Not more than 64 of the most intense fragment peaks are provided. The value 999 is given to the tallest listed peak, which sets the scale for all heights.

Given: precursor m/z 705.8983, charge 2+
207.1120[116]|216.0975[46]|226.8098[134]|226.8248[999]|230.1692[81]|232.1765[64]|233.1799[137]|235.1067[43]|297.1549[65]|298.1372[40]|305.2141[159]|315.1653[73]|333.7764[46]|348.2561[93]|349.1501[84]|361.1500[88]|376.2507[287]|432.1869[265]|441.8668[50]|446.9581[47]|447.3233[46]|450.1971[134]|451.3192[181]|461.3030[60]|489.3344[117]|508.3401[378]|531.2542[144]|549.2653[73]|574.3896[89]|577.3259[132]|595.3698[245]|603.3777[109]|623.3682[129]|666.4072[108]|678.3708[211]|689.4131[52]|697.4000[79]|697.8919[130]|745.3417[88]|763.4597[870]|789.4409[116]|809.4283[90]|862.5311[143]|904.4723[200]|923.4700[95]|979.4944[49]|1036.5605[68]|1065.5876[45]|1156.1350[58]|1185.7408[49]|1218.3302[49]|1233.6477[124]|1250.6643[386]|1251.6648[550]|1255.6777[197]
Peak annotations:
451.3192  y1+
508.3401  y2+
595.3698  y3+
666.4072  y4+
763.4597  y5+
862.5311  y6+
235.1067  b2+
349.1501  b3+
450.1971  b4+
549.2653  b5+
432.1869  b4-H2O+
531.2542  b5-H2O+
207.1120  a2+
216.0975  internal-ASG
297.1549  internal-NTV-H2O
315.1653  internal-NTV
305.2141  tag ion
Peptide: AYNTVVPASGK[TMTpro] (confidence 99%)
Chemical formula: C57[13C]7H104N14[15N]2O19
Calculated monoisotopic mass: 1409.7839 Da
Share of listed intensity explained: 37%
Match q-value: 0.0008
Measured neutral mass: 1409.782 Da
Order not fixed by the main ion series: A1-Y2

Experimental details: Cleavage enzyme: trypsin. Instrument of acquisition: Orbitrap Fusion Lumos.